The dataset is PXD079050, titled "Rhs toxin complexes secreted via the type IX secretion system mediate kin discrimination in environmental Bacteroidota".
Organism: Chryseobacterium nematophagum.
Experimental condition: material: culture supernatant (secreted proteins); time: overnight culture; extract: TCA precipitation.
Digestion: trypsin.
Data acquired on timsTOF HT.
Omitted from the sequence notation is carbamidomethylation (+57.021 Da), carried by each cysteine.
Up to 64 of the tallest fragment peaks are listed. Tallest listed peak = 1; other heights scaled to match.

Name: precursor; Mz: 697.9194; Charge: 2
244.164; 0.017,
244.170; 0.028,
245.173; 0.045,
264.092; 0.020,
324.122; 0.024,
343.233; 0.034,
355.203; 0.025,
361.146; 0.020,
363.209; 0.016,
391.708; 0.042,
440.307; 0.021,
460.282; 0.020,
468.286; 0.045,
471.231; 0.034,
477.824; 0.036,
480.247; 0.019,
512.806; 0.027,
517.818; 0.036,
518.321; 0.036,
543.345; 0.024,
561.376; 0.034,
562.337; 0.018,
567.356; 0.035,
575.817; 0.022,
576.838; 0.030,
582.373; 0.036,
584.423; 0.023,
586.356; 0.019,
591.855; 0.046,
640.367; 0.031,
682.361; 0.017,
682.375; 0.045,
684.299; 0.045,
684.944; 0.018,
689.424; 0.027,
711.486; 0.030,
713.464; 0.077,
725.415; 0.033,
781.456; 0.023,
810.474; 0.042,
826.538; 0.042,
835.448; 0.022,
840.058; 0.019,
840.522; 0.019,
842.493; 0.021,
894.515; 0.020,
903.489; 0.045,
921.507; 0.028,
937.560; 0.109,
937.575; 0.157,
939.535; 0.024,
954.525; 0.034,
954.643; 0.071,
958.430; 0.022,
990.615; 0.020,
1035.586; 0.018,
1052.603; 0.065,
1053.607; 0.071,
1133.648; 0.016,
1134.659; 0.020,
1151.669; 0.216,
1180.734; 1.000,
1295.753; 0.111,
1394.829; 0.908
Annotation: y2 at 244.164, y3 at 343.233, y6 at 713.464, y7 at 826.538, y8 at 954.643, y8^2 at 477.824, y10 at 1180.734, y11 at 1295.753, b6 at 682.375, b7 at 810.474, b9 at 1052.603, b10 at 1151.669, y5-H2O at 567.356, b8-H2O at 921.507, b9-NH3 at 1035.586, b10-H2O at 1133.648, b10-NH3 at 1134.659, precursor at 1394.829, internal PEKI at 468.286, b9 iso1 at 1053.607
Matches:
  VDPEKIKELVPK: firm, 99%
Mods: none
Chemical formula: C64H111N15O19
Error: +4.4 ppm
Explained intensity: 67%
Bond coverage: 8 of 11
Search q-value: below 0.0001
Precursor neutral mass: 1393.824 Da
Stretches of unproven order: P3-E4, E8-L9, P11-K12